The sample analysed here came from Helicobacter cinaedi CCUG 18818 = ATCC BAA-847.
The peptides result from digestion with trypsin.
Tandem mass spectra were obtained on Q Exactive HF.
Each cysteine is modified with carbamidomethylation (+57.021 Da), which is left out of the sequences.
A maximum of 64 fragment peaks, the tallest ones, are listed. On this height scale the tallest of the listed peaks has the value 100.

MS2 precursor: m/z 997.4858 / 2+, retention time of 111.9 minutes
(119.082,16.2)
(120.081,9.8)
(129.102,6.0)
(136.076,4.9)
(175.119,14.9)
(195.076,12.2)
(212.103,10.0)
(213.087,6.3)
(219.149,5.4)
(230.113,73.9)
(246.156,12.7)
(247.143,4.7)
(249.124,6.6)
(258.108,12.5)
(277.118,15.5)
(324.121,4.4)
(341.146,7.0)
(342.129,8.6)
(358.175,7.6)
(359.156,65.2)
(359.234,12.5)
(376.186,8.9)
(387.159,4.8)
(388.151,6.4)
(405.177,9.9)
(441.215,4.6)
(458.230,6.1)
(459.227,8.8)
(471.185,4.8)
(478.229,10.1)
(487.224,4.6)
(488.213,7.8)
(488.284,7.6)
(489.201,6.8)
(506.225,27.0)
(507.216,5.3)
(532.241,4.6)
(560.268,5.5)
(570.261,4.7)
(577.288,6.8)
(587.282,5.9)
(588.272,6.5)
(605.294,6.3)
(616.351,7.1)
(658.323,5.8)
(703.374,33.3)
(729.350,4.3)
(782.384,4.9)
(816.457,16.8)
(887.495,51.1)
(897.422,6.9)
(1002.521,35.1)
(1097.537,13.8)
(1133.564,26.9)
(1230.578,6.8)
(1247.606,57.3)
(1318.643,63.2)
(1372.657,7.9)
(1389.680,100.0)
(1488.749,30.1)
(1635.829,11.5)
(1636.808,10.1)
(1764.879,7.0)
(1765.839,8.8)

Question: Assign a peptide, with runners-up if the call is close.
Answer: TQEFVAANMDALSQEIAR, very high

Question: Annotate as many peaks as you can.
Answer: 1389.680 [y13] | 230.113 [b2] | 359.156 [b3] | 1318.643 [y12] | 1247.606 [y11] | 887.495 [y8] | 1002.521 [y9] | 703.374 [y6] | 1488.749 [y14] | 506.225 [b4] | 1133.564 [y10] | 816.457 [y7] | 277.118 [EF internal] | 175.119 [y1] | 246.156 [y2] | 258.108 [QE internal] | 1635.829 [y15] | 478.229 [a4] | 212.103 [b2-H2O] | 405.177 [QEF internal] | 120.081 [immonium F] | 376.186 [EFV internal] | 342.129 [b3-NH3] | 1372.657 [y13-NH3] | 488.213 [b4-H2O] | 358.175 [EFV-H2O internal] | 488.284 [y4] | 341.146 [b3-H2O] | 489.201 [b4-NH3] | 1230.578 [y11-NH3] | 249.124 [EF-CO internal] | 588.272 [b5-NH3] | 213.087 [b2-NH3] | 605.294 [b5] | 587.282 [b5-H2O] | 658.323 [b6-H2O] | 219.149 [FV-CO internal] | 247.143 [FV internal]

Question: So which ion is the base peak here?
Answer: The ion y13 gives the peak at m/z 1389.680; it corresponds to the last 13 residues (AANMDALSQEIAR), charge 1+.